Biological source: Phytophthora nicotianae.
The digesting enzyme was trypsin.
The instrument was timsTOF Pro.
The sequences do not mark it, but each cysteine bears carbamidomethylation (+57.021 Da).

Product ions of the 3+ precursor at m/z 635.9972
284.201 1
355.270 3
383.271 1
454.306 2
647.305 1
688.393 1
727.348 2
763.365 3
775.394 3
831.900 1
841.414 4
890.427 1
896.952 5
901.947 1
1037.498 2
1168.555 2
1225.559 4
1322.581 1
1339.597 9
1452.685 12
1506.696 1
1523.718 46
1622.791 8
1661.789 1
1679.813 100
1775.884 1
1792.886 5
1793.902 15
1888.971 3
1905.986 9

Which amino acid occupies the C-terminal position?
Arginine (R).

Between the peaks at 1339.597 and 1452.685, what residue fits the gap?
Gap of 113.088 observed, consistent with residue mass 113.084 for leucine or isoleucine (L/I).

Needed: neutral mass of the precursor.
1904.970 Da [(m/z − 1.00728) × 3].

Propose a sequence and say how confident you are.
1) LLGVAINGMFDKEDLDR (high)

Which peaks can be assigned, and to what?
| m/z | ion |
|---|---|
| 284.201 | b3 |
| 355.270 | a4 |
| 383.271 | b4 |
| 454.306 | b5 |
| 647.305 | y5 |
| 775.394 | y6 |
| 831.900 | y15-NH3(2+) |
| 890.427 | y7 |
| 896.952 | y16(2+) |
| 1037.498 | y8 |
| 1225.559 | y10 |
| 1322.581 | y11-NH3 |
| 1339.597 | y11 |
| 1452.685 | y12 |
| 1506.696 | y13-NH3 |
| 1523.718 | y13 |
| 1622.791 | y14 |
| 1661.789 | y15-H2O |
| 1679.813 | y15 |
| 1775.884 | y16-NH3 |
| 1792.886 | y16 |
| 1905.986 | parent |

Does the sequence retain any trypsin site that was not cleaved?
Uncut after K12; total 1.

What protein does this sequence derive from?
Isoamyl acetate-hydrolyzing esterase 1 (AM587_10002105, A0A0W8DC14), residues 240 to 256 (not unique: other genes encoding it, 1).

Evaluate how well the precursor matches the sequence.
Calculated m/z: 635.9961; error: +1.7 ppm.